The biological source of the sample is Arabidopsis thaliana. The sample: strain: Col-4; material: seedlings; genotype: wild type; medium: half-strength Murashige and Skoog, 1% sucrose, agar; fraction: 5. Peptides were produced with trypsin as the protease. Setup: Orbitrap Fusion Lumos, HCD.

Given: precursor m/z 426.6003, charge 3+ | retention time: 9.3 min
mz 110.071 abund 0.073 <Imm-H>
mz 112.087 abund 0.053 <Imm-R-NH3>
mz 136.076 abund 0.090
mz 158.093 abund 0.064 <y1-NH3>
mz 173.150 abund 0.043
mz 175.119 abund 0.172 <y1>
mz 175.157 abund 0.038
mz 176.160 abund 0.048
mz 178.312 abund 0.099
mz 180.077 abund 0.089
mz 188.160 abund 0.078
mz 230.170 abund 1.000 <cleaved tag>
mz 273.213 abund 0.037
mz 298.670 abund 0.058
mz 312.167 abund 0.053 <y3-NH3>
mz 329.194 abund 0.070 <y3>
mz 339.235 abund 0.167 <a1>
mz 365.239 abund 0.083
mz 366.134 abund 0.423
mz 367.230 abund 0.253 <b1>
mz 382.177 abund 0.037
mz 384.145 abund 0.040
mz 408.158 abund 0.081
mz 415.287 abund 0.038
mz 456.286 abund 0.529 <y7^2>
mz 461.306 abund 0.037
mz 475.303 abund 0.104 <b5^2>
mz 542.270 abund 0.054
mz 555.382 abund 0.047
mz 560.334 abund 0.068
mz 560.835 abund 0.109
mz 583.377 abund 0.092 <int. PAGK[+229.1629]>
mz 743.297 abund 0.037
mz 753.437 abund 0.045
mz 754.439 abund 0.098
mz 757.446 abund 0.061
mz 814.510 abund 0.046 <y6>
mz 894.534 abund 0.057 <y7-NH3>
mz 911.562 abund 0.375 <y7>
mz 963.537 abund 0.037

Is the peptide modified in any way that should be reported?
Yes, this peptide has a TMT 6/10/11-plex tag on the N-terminus and a TMT 6/10/11-plex tag on K5.

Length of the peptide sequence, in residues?
Length: 8 residues.

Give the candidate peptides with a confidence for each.
- [+229.1629]-HPAGK[+229.1629]PGR (0.99)

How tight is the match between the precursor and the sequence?
Error in ppm: +1.6 (calculated m/z 426.5996).

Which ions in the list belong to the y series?
y1, y3, y6 and y7.

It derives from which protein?
Transcription factor MAMYB (MAMYB, Q9ASQ2), residues 175 to 182 (not unique: other genes encoding it, 3).

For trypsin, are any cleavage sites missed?
No, none.